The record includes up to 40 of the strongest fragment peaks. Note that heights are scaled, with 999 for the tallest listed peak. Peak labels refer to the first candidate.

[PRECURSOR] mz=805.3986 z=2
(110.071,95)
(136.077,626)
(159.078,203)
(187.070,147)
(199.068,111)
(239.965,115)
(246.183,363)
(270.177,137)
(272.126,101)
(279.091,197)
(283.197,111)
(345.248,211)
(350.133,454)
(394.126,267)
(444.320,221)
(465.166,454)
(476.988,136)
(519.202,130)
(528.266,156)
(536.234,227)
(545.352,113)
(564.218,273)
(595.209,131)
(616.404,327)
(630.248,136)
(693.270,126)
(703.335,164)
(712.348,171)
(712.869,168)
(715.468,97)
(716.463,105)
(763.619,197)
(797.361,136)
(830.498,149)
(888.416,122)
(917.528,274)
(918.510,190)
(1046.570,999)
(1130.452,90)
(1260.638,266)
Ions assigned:
  136.08 Y immonium
  159.08 a2
  187.07 b2
  246.18 y2
  345.25 y3
  350.13 b3
  394.13 DYD internal
  444.32 y4
  465.17 b4
  616.40 y6
  693.27 b6
  715.47 y7
  830.50 y8
  917.53 y9
  1046.57 y10
Candidates:
- ADYDVESDVATVVVK (high)
Elemental formula: C70H112N16O27
Theoretical neutral mass: 1608.7883 Da
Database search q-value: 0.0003
Taxon: Haloferax mediterranei
Residues the ladder does not order: A1-D2, A10-T11, V14-K15

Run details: The sample was prepared from Haloferax mediterranei ATCC 33500. Recorded for this sample: strain: R-4 (ATCC 33500); material: membrane fraction (detergent micelles); genotype: wild type; treatment: anaerobic with 50 mM nitrate (denitrifying); time: 6 days anaerobic incubation; medium: 20% salt water with 0.5% yeast extract; extract: Triton X-100 solubilised membrane proteins; method: reversed-phase peptide LC, positive ESI QTOF, Auto MS/MS. Protein digestion was performed with trypsin. The experiment used CID for fragmentation.